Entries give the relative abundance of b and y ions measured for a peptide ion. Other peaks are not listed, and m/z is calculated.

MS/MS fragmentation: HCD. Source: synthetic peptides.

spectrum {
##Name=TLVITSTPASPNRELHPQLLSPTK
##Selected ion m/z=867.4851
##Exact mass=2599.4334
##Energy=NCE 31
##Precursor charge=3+
Peak m/z	rel_int	Ion
147.113	0.05	y1
215.139	1.00	b2
248.160	0.03	y2
314.207	0.42	b3
345.213	0.15	y3
427.292	0.03	b4
432.245	0.17	y4
528.339	0.02	b5
545.329	0.04	y5
658.413	0.04	y6
815.457	0.06	y14++
858.973	0.05	y15++
859.465	0.02	b16++
883.525	0.25	y8
907.992	0.01	b17++
943.018	0.30	y17++
972.021	0.04	b18++
993.542	0.07	y18++
1020.584	0.04	y9
1028.563	0.02	b19++
1037.058	0.20	y19++
1087.582	0.43	y20++
1144.124	0.29	y21++
1193.658	0.15	y22++
}

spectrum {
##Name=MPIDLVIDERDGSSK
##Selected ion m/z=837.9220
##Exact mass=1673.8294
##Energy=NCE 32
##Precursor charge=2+
Peak m/z	rel_int	Ion
147.113	0.19	y1
229.101	0.18	b2
234.145	0.15	y2
342.185	0.46	b3
378.198	0.15	y4
457.212	0.61	b4
570.296	0.38	b5
609.820	0.11	y11++
649.326	0.17	y6
667.333	0.18	y12++
669.364	0.27	b6
723.875	0.17	y13++
772.402	0.88	y14++
778.369	0.78	y7
893.396	0.55	y8
897.475	0.09	b8
1006.480	1.00	y9
1105.548	0.75	y10
1218.632	0.49	y11
1297.646	0.09	b11
1333.659	0.60	y12
1441.699	0.08	b13
1446.743	0.26	y13
1543.796	0.14	y14
}

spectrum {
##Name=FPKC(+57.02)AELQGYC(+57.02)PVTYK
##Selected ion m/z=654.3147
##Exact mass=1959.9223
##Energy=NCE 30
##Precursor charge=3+
Peak m/z	rel_int	Ion
147.113	0.07	y1
245.128	0.03	b2
304.176	0.05	y5++
310.176	0.11	y2
367.171	0.11	b6++
373.223	0.03	b3
384.191	0.14	y6++
411.224	0.31	y3
423.713	0.12	b7++
465.723	0.07	y7++
487.742	0.09	b8++
494.234	0.02	y8++
510.292	0.02	y4
516.253	0.06	b9++
533.254	0.02	b4
558.263	0.05	y9++
597.784	0.04	b10++
604.291	0.07	b5
607.345	0.89	y5
733.334	0.49	b6
767.376	0.53	y6
846.418	0.32	b7
858.908	0.03	y14++
907.434	0.06	y15++
930.439	0.20	y7
974.476	0.08	b8
987.460	1.00	y8
1031.498	0.12	b9
1115.519	0.16	y9
1194.561	0.06	b10
1228.603	0.02	y10
}

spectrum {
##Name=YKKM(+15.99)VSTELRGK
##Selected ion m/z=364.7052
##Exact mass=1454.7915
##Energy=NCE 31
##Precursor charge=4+
Peak m/z	rel_int	Ion
147.113	0.14	y1
204.134	0.10	y2
237.163	1.00	y4++
292.166	0.17	b2
301.685	0.21	y5++
352.208	0.59	y6++
360.235	0.31	y3
377.202	0.10	b6++
388.885	0.17	y10+++
395.725	0.83	y7++
420.261	0.07	b3
431.583	0.45	y11+++
437.236	0.03	b11+++
445.259	0.14	y8++
473.319	0.97	y4
492.247	0.07	b8++
518.776	0.14	y9++
582.824	0.14	y10++
602.362	0.86	y5
703.410	0.38	y6
790.442	0.34	y7
889.510	0.07	y8
}

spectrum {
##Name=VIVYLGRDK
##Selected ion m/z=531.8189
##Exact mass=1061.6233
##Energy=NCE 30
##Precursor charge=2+
Peak m/z	rel_int	Ion
147.113	0.09	y1
213.160	0.67	b2
312.228	0.15	b3
376.208	0.11	y6++
425.743	0.33	y7++
475.262	0.22	y4
482.285	0.15	y8++
588.346	0.35	y5
751.410	0.72	y6
850.478	1.00	y7
916.525	0.03	b8
963.562	0.05	y8
}

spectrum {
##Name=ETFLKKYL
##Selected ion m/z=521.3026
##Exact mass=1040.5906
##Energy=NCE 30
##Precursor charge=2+
Peak m/z	rel_int	Ion
132.102	0.39	y1
231.098	0.43	b2
295.165	0.55	y2
332.723	0.08	y5++
378.166	0.22	b3
406.257	1.00	y6++
423.260	0.56	y3
455.755	0.66	b7++
456.781	0.81	y7++
491.250	0.07	b4
551.355	0.82	y4
664.439	0.55	y5
747.440	0.23	b6
811.508	0.56	y6
910.503	0.35	b7
912.555	0.06	y7
}

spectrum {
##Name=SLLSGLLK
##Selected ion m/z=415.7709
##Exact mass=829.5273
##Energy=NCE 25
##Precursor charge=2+
Peak m/z	rel_int	Ion
147.113	0.02	y1
201.123	0.35	b2
260.197	0.03	y2
314.207	0.03	b3
315.713	0.04	y6++
372.255	0.02	y7++
430.302	0.05	y4
517.334	0.28	y5
630.419	1.00	y6
743.503	0.02	y7
}